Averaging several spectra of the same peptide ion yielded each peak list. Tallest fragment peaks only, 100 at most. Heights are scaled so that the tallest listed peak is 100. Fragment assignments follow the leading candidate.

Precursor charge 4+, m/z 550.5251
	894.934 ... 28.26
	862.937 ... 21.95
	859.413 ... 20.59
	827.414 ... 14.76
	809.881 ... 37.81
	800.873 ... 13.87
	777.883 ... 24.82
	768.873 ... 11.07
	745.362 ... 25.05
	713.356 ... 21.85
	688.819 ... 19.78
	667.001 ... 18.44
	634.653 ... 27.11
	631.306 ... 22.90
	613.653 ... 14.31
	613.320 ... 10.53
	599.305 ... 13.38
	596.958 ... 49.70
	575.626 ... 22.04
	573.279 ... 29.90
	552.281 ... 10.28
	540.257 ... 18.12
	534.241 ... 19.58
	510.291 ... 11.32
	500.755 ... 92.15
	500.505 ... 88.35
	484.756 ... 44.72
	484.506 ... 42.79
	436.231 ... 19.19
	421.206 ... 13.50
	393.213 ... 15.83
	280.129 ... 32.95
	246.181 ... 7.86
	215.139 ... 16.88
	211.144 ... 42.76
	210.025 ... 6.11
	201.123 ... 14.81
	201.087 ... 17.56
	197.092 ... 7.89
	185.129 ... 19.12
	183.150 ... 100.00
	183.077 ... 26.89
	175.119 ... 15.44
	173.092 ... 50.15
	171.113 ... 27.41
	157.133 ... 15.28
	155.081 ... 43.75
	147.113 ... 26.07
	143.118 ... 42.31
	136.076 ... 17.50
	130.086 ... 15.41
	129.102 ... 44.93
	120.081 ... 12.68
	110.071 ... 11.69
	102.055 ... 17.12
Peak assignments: 147.11 -> y1 +K, 246.18 -> y2 +V, 631.31 -> y10++, 421.21 -> y10+++, 688.82 -> y11++ +D, 745.36 -> y12++ +L, 809.88 -> y13++ +E, 540.26 -> y13+++, 859.41 -> y14++ +V, 573.28 -> y14+++, 894.93 -> y15++ +A, 596.96 -> y15+++, 634.65 -> y16+++ +L, 667.00 -> y17+++ +P, 500.51 -> y17++++, 201.09 -> b2 +EA, 129.10 -> y1-H2O, 130.09 -> y1-NH3, 599.31 -> y10-CH4SO++, 713.36 -> y12-CH4SO++, 777.88 -> y13-CH4SO++, 800.87 -> y13-H2O++, 827.41 -> y14-CH4SO++, 862.94 -> y15-CH4SO++, 183.08 -> b2-H2O, 280.13 -> b3-H2O, 393.21 -> b4-H2O, 102.06 -> a1, 173.09 -> a2, 510.29 -> int. PLAVE, 110.07 -> imm H, 500.76 -> y17++++ isotope
Best candidate: EAPLAVELDHDKVM(ox)NM(ox)QVK - confident, 99%
Modified residues: oxidation on M14 and oxidation on M16 | Formula: C93H155N25O32S2 | Backbone bonds with an ion: 10 of 18

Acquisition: The sample was sourced from Escherichia coli. Precursors were fragmented using HCD.